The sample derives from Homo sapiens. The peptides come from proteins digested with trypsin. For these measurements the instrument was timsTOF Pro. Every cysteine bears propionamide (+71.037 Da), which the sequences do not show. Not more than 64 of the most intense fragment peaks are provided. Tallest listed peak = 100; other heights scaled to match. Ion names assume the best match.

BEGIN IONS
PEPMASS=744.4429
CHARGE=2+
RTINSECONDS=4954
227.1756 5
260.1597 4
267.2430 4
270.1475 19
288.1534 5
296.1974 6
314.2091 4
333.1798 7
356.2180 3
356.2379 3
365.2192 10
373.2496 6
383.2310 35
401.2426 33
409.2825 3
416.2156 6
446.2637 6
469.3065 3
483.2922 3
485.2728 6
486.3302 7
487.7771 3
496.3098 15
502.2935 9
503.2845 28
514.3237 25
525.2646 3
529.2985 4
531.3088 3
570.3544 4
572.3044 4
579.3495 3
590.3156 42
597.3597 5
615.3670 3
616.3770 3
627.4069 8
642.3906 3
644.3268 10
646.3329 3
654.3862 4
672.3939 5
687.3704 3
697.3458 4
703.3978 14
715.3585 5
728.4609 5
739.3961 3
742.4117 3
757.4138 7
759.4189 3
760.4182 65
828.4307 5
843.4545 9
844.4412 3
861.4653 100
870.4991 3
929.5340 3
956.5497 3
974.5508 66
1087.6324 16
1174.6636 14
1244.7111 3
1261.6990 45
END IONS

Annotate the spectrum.
333.1798 y3+
446.2637 y4+
503.2845 y5+
590.3156 y6+
703.3978 y7+
760.4182 y8+
861.4653 y9+
974.5508 y10+
487.7771 y10++
1087.6324 y11+
1174.6636 y12+
1261.6990 y13+
227.1756 b2+
314.2091 b3+
401.2426 b4+
514.3237 b5+
627.4069 b6+
728.4609 b7+
485.2728 y5-H2O+
572.3044 y6-H2O+
742.4117 y8-H2O+
843.4545 y9-H2O+
844.4412 y9-NH3+
956.5497 y10-H2O+
296.1974 b3-H2O+
383.2310 b4-H2O+
496.3098 b5-H2O+
486.3302 a5+
288.1534 int(ISS)

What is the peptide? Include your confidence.
IISSLITGLSGLDAK
Conf.: near certain, 99%

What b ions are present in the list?
b2, b3, b4, b5, b6 and b7.

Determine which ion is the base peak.
m/z: 861.4653 | Ion: y9+ | Description: the last 9 residues (TGLSGLDAK), charge 1+